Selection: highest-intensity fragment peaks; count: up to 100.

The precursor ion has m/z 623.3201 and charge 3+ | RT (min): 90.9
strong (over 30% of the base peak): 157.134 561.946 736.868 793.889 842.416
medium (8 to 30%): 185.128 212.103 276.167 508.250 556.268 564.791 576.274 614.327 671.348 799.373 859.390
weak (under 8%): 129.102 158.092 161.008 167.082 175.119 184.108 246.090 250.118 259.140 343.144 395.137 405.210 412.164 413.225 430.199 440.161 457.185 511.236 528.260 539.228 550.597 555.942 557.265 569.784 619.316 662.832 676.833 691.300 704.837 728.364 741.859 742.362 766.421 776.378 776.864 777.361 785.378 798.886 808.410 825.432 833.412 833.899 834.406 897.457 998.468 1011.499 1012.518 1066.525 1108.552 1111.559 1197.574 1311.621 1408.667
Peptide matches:
#1 AIPNMNVIRPADGNETR | very high, 99%
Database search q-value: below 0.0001
Protein: Transketolase (tkt, P66962)
Location: 483-499
Organism: Staphylococcus aureus
Measured neutral mass: 1866.938 Da
Matched peaks:
m/z 175.119: y1 +R
m/z 276.167: y2 +T
m/z 405.210: y3 +E
m/z 576.274: y5 +GN
m/z 691.300: y6 +D
m/z 859.390: y8 +PA
m/z 430.199: y8++
m/z 508.250: y9++ +R
m/z 564.791: y10++ +I
m/z 614.327: y11++ +V
m/z 671.348: y12++ +N
m/z 736.868: y13++ +M
m/z 793.889: y14++ +N
m/z 842.416: y15++ +P
m/z 561.946: y15+++
m/z 185.128: b2 +AI
m/z 158.092: y1-NH3
m/z 259.140: y2-NH3
m/z 998.468: y9-NH3
m/z 1111.559: y10-NH3
m/z 662.832: y12-NH3++
m/z 785.378: y14-NH3++
m/z 833.412: y15-H2O++
m/z 833.899: y15-NH3++
m/z 157.134: a2
m/z 184.108: internal-PN-CO
m/z 212.103: internal-PN
m/z 246.090: internal-NM
m/z 343.144: internal-PNM
m/z 457.185: internal-PNMN
m/z 834.406: y15-NH3++ M+1

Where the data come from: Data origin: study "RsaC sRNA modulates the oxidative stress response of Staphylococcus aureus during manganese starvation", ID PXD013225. Origin (species): Staphylococcus aureus. The study examines how the atypical small RNA RsaC of Staphylococcus aureus controls the oxidative stress response, manganese import and nutritional immunity. Label-free proteomics compared cytoplasmic proteins of tested strains grown for 6 h in BHI or in manganese-depleted (chelex-treated) BHI with or without added MnCl2. Sample details: material: cytoplasmic proteins; method: label-free nanoLC-MS/MS. Proteins were subjected to digestion with trypsin.